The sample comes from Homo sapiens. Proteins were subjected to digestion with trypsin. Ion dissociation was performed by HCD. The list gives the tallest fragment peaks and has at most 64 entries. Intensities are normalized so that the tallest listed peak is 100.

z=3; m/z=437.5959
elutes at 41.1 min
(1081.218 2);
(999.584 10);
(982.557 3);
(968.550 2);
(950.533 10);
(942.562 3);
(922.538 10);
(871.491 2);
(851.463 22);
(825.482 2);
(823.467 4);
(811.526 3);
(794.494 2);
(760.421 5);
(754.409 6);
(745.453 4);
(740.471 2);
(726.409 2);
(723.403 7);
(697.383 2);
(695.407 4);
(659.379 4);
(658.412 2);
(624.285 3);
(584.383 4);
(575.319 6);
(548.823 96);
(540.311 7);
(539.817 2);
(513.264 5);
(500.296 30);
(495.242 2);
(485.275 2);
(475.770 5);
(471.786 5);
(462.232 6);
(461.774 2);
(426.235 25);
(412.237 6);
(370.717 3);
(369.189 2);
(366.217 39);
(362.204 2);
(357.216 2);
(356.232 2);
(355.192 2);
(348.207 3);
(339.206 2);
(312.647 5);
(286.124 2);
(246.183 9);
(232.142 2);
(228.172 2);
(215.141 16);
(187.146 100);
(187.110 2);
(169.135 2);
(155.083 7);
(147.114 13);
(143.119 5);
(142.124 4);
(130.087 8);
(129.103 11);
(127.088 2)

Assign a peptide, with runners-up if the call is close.
  TLPGMARPIQVK (0.99)

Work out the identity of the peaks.
127.088 internal PG-CO | 129.103 y1-H2O | 130.087 y1-NH3 | 147.114 y1 | 155.083 internal PG | 187.146 a2 | 215.141 b2 | 228.172 y2-H2O | 246.183 y2 | 286.124 internal PGM | 339.206 internal PIQ | 356.232 y3-H2O | 357.216 y3-NH3 | 366.217 y10+++ | 471.786 y8++ | 500.296 y9++ | 513.264 internal PGMAR | 540.311 y10-NH3++ | 548.823 y10++ | 584.383 y5 | 794.494 y7-NH3 | 811.526 y7 | 942.562 y8 | 982.557 y9-NH3 | 999.584 y9